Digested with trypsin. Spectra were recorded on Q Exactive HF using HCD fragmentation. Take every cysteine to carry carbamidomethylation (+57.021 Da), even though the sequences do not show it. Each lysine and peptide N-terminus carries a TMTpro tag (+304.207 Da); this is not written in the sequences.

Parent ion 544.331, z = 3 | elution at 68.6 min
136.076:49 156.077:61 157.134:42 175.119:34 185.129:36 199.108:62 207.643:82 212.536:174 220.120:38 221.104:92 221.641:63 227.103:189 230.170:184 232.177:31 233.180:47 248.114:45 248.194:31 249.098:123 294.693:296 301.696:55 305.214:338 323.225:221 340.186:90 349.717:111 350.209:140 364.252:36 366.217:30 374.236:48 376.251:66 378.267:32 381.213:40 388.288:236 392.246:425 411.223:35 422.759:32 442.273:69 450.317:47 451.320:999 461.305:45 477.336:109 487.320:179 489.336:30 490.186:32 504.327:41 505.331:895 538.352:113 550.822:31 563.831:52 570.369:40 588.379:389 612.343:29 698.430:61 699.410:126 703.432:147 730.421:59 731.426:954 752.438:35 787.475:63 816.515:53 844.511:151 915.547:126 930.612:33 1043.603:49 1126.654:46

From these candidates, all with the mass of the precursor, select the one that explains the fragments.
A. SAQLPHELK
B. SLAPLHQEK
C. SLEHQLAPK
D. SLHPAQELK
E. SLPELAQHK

SLPELAQHK, choice E. In terms of matched b and y ions, the counts are 2 for A, 5 for B, 5 for C, 5 for D and 12 for E.

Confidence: near certain
Peak identities: 451.32 [y(1) +K], 588.38 [y(2) +H], 294.69 [y(2)++], 787.48 [y(4) +AQ], 1126.65 [y(7) +PEL], 563.83 [y(7)++], 392.25 [b(1) +S], 505.33 [b(2) +L], 731.43 [b(4) +PE], 844.51 [b(5) +L], 915.55 [b(6) +A], 1043.60 [b(7) +Q], 570.37 [y(2)-H2O], 698.43 [y(3)-H2O], 699.41 [y(3)-NH3], 350.21 [y(3)-NH3++], 442.27 [y(5)-NH3++], 487.32 [b(2)-H2O], 364.25 [a(1)], 477.34 [a(2)], 703.43 [a(4)], 816.52 [a(5)], 157.13 [int LA-CO], 185.13 [int LA], 199.11 [int PE-CO], 227.10 [int PE], 340.19 [int LPE], 411.22 [int PELA], 305.21 [whole tag]